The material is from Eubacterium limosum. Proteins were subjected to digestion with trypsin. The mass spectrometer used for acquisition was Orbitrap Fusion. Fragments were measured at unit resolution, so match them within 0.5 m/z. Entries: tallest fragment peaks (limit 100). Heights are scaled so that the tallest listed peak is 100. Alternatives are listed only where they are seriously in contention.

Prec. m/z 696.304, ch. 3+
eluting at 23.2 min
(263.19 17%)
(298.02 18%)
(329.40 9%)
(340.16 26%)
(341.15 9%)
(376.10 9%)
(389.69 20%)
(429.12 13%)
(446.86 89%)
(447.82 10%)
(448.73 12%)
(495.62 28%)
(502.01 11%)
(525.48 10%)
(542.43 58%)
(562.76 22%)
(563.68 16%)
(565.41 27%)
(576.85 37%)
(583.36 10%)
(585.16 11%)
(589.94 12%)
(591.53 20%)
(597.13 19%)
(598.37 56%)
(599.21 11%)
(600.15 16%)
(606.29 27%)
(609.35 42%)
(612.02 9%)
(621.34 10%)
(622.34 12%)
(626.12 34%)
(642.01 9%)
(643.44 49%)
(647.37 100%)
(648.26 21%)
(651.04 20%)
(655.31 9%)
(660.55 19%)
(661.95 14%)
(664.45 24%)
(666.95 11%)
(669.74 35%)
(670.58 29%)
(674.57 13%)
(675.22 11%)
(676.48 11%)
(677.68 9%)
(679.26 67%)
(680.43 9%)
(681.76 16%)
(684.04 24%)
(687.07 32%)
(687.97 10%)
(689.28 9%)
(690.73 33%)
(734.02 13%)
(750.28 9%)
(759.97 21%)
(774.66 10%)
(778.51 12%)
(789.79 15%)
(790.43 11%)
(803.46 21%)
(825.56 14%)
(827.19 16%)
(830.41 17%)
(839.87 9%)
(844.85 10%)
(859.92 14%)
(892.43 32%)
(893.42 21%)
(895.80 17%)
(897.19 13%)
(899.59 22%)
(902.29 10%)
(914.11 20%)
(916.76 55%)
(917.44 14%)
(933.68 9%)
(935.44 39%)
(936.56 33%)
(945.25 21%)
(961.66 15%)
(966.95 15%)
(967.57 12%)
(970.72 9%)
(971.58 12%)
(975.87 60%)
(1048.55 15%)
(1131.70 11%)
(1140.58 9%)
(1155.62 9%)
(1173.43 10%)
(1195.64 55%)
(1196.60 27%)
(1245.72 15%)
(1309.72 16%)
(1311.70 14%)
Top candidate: HC[Carbamidomethyl]MIHVNPYGQEKTEDE (0.99)
Calculated mass: 2085.8884 Da
Matched intensity: 44%
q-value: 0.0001
Protein match: Cation-efflux pump (B2M23_02060, A0AAC9QYJ8)
Organism: Eubacterium limosum
Precursor neutral mass: 2085.890 Da
Peak annotations:
263.19 y2
298.02 b2
340.16 b5^2+
389.69 b6^2+
429.12 b3
446.86 b7^2+ or b11^3+
542.43 b4
576.85 b9^2+
598.37 y10^2+
609.35 b15^3+
621.34 y5
647.37 b16^3+
655.31 y11^2+
669.74 b11^2+
679.26 b5
680.43 b5 M+1
690.73 p-18^3+
734.02 b12^2+
750.28 y6
778.51 b6
892.43 b7
893.42 b7 M+1
935.44 y8
970.72 b16^2+
975.87 y16^2+
1195.64 y10
1196.60 y10 M+1
1309.72 y11